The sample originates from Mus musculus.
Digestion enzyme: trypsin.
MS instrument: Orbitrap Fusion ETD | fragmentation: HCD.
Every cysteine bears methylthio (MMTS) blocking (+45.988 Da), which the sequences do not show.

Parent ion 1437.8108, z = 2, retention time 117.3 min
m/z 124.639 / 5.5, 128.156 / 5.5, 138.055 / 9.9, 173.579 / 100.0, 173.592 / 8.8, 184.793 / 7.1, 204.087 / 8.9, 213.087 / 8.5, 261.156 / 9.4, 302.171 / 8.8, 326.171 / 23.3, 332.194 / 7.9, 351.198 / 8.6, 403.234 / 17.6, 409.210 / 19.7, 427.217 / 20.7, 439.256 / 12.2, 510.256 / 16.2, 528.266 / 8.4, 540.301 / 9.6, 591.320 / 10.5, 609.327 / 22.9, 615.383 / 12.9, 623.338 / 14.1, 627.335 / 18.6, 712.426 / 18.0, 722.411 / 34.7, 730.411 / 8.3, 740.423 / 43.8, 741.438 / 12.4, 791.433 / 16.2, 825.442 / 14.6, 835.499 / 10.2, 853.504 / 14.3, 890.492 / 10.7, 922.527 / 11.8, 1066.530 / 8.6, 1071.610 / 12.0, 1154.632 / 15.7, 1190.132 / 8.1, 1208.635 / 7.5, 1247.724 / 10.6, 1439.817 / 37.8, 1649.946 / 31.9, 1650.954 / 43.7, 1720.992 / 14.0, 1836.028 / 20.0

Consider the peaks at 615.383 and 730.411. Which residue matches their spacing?
The gap comes to 115.028. The residue that fits is aspartate (D), residue mass 115.027.

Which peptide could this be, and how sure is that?
LPDLTTVISVDAPLPGTLLLDDIVAAGGK, probability 99%

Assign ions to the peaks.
[(213.087, "internal-PD"), (261.156, "y(3)"), (302.171, "internal-TTV"), (326.171, "b(3)"), (332.194, "y(4)"), (403.234, "y(5)"), (427.217, "internal-PDLT"), (439.256, "b(4)"), (528.266, "internal-PDLTT"), (540.301, "b(5)"), (615.383, "y(7)"), (623.338, "b(6)-H2O"), (627.335, "internal-PDLTTV"), (712.426, "a(7)"), (722.411, "b(7)-H2O"), (730.411, "y(8)"), (740.423, "b(7)"), (835.499, "b(8)-H2O"), (853.504, "b(8)"), (922.527, "b(9)-H2O"), (1071.610, "y(11)"), (1154.632, "b(11)"), (1439.817, "y(15)"), (1649.946, "y(17)"), (1650.954, "y(17) iso1"), (1720.992, "y(18)"), (1836.028, "y(19)")]

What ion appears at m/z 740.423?
Ion b(7) is the peak at m/z 740.423: the first 7 residues (LPDLTTV), charge 1+.

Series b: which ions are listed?
b3, b4, b5, b7, b8 and b11.

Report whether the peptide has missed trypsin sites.
There are none.